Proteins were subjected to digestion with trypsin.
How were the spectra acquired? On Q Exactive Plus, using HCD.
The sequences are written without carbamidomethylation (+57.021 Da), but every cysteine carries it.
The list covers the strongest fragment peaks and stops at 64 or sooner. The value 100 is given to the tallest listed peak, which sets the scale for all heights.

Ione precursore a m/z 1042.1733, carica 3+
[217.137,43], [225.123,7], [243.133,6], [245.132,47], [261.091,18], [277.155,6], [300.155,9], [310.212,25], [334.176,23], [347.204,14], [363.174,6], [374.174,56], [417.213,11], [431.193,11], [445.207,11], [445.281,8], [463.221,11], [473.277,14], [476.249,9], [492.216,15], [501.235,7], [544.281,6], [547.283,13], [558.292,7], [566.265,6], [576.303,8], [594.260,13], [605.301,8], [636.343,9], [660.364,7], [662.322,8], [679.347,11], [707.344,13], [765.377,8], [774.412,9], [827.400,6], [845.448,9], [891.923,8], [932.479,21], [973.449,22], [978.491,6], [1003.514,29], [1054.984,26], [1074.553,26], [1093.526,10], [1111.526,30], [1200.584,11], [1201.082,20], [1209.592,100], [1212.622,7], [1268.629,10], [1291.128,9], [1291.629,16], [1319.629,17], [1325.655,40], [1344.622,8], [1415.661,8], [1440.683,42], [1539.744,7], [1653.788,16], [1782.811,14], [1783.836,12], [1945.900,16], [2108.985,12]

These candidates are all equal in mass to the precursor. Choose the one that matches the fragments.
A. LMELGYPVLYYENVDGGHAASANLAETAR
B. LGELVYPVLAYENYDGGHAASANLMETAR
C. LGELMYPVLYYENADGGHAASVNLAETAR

Choice A (LMELGYPVLYYENVDGGHAASANLAETAR).

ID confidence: 0.99
Fragment annotation:
- a2, 217.137
- internal EL-H2O, 225.123
- internal EL, 243.133
- b2, 245.132
- internal ME, 261.091
- internal LY, 277.155
- internal ELG, 300.155
- internal PVL, 310.212
- internal LGY, 334.176
- y3, 347.204
- b3, 374.174
- internal GYPV, 417.213
- internal MELG, 431.193
- internal ELGY, 463.221
- internal YPVL, 473.277
- y4, 476.249
- b5, 544.281
- y5, 547.283
- internal PVLYY, 636.343
- y6, 660.364
- a6, 679.347
- b6, 707.344
- internal PVLYYE, 765.377
- y7, 774.412
- y17(2+), 827.400
- y8, 845.448
- y18(2+), 891.923
- y9, 932.479
- y19(2+), 973.449
- y10, 1003.514
- y20(2+), 1054.984
- y11, 1074.553
- y21(2+), 1111.526
- y23-H2O(2+), 1200.584
- y23-NH3(2+), 1201.082
- y23(2+), 1209.592
- y13, 1268.629
- y24(2+), 1291.128
- y24(2+) M+1, 1291.629
- y25(2+), 1319.629
- y14, 1325.655
- y15, 1440.683
- y16, 1539.744
- y17, 1653.788
- y19, 1945.900